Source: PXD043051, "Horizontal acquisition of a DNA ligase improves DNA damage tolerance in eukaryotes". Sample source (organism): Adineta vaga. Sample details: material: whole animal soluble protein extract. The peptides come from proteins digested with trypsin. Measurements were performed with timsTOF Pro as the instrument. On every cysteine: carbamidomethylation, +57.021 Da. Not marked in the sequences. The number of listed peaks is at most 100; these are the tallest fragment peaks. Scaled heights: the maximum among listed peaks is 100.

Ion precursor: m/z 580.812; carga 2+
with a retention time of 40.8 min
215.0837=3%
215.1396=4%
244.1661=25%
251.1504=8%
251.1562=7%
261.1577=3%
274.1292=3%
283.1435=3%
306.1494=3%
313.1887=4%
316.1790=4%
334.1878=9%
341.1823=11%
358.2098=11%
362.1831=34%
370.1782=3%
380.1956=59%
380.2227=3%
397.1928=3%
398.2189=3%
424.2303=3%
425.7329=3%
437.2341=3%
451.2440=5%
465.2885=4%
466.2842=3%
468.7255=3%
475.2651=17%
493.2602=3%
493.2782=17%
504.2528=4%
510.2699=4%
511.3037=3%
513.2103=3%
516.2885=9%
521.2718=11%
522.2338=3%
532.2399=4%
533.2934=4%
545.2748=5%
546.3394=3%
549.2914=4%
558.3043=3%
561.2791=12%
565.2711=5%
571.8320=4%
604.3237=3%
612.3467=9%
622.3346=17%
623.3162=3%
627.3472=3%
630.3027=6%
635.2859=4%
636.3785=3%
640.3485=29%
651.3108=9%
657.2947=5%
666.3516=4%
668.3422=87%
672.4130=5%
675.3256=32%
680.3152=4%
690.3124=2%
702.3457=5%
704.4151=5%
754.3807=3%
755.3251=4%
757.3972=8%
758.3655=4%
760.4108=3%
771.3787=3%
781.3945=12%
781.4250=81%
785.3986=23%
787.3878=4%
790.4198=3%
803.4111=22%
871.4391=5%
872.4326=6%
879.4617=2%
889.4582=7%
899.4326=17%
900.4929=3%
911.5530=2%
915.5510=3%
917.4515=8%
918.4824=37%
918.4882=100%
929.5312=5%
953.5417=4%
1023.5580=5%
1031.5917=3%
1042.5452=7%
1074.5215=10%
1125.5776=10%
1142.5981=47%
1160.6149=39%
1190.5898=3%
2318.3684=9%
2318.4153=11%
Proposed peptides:
- ELHLFYNPK (0.65)
- EIHLFYNPK (0.35)
I/L variants: identical fragment masses.
Neutral mass: 1159.609 Da
Assignments, taking the likeliest candidate: 244.1661 [y2+], 358.2098 [y3+], 521.2718 [y4+], 668.3422 [y5+], 781.4250 [y6+], 918.4824 [y7+], 516.2885 [y8++], 380.1956 [b3+], 493.2782 [b4+], 640.3485 [b5+], 803.4111 [b6+], 917.4515 [b7+], 341.1823 [y3-NH3+], 651.3108 [y5-NH3+], 362.1831 [b3-H2O+], 475.2651 [b4-H2O+], 622.3346 [b5-H2O+], 785.3986 [b6-H2O+], 215.1396 [a2+], 889.4582 [a7+], 1160.6149 [prec+], 251.1504 [internal-LH], 398.2189 [internal-HLF], 511.3037 [internal-LHLF], 522.2338 [internal-FYNP], 561.2791 [internal-HLFY]